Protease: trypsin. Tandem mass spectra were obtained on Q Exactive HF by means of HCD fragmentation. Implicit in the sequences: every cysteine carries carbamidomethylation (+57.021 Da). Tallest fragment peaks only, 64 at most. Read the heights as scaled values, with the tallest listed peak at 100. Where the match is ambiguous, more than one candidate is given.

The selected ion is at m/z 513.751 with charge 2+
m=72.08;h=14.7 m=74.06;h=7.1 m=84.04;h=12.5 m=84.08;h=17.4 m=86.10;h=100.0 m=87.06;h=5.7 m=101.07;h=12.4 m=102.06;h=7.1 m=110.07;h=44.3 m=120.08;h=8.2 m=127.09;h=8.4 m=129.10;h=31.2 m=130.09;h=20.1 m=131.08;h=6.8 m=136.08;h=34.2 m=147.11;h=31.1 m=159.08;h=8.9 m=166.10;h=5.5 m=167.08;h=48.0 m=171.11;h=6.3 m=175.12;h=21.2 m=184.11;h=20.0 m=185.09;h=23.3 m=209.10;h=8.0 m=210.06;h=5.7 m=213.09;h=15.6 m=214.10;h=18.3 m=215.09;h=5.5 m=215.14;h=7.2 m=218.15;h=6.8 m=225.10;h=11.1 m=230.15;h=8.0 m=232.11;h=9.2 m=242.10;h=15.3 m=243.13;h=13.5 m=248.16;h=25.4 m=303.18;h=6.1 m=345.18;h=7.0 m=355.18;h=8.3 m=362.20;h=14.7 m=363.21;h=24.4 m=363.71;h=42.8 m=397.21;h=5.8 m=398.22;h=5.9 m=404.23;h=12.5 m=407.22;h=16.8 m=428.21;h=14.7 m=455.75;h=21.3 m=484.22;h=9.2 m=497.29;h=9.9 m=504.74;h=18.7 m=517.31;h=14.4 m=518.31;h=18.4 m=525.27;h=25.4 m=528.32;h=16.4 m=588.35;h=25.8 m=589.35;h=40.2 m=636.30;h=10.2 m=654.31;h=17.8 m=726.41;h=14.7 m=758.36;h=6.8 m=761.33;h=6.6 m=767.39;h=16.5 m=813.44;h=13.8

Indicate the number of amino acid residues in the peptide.
The peptide has 8 residues.

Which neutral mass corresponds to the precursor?
A neutral mass of 1025.487 Da follows from (m/z − 1.00728) × 2.

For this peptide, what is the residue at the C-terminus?
It is lysine (K).

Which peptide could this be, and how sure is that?
QMLEYNTK
How sure: almost certain
Close rivals: nothing close

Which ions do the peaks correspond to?
74.06 T immonium, 84.04 E-H2O immonium, 84.08 K-NH3 immonium, 86.10 L/I immonium, 87.06 N immonium, 101.07 a1, 102.06 E immonium, 129.10 y1-H2O, 130.09 y1-NH3, 136.08 Y immonium, 147.11 y1, 230.15 y2-H2O, 232.11 a2, 242.10 b2-H2O, 248.16 y2, 345.18 y3-NH3, 355.18 b3-H2O, 362.20 y3, 484.22 b4-H2O, 504.74 parent-H2O(2+), 525.27 y4, 636.30 y5-H2O, 654.31 y5, 761.33 b6-H2O, 767.39 y6

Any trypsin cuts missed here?
The peptide contains none.

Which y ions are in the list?
y1, y2, y3, y4, y5 and y6.